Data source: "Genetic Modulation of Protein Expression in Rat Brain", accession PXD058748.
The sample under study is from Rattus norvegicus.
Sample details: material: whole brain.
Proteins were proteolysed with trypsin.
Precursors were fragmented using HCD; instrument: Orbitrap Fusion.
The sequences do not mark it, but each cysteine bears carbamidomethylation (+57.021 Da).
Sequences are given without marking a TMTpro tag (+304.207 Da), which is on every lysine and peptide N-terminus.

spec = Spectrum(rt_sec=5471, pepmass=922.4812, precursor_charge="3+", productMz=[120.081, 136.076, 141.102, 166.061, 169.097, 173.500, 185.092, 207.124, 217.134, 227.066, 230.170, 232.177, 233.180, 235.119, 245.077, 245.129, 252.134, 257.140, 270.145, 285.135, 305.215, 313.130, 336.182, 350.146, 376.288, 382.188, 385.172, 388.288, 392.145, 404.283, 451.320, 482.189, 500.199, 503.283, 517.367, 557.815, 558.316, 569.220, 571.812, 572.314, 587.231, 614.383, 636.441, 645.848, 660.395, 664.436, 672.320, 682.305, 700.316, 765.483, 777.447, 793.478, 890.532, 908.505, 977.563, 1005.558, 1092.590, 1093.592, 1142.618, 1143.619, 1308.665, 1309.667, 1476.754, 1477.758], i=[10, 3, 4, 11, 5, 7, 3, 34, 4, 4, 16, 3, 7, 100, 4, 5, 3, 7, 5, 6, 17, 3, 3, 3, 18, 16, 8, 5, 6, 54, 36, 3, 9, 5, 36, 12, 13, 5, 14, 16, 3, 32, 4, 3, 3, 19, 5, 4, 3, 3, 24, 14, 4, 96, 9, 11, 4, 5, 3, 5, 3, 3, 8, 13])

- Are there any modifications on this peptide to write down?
  The answer is no.

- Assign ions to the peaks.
    120.081 imm(F)
  136.076 imm(Y)
  141.102 PA-CO internal
  169.097 PA internal
  207.124 PH-CO internal
  217.134 FP-CO internal
  227.066 ED-H2O internal
  235.119 PH internal
  245.077 ED internal
  245.129 FP internal
  252.134 PAT-H2O internal
  257.140 HF-CO internal
  270.145 PAT internal
  285.135 HF internal
  305.215 intact tag
  350.146 DPH internal
  376.288 a1
  382.188 PHF internal
  385.172 PATD internal
  392.145 FED internal
  404.283 b1
  451.320 y1
  500.199 PATDD internal
  517.367 b2
  571.812 b7 2+
  572.314 b7 2+ iso1
  587.231 PATDDS internal
  614.383 y2
  636.441 a3
  664.436 b3
  765.483 a4
  777.447 y3
  793.478 b4
  890.532 y4
  908.505 b5
  977.563 y5
  1005.558 b6
  1092.590 y6
  1093.592 y6 iso1
  1142.618 b7
  1143.619 b7 iso1
  1308.665 y8
  1309.667 y8 iso1
  1476.754 y10
  1477.758 y10 iso1

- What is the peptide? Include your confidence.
  VLFEDPHFPATDDSLYYK
Conf.: 99%
Also possible: -

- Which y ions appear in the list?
  y1, y2, y3, y4, y5, y6, y8 and y10.

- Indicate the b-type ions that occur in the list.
  b1, b2, b3, b4, b5, b6 and b7.

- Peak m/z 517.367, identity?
  You are looking at b2 at m/z 517.367, which corresponds to the first 2 residues (VL), charge 1+.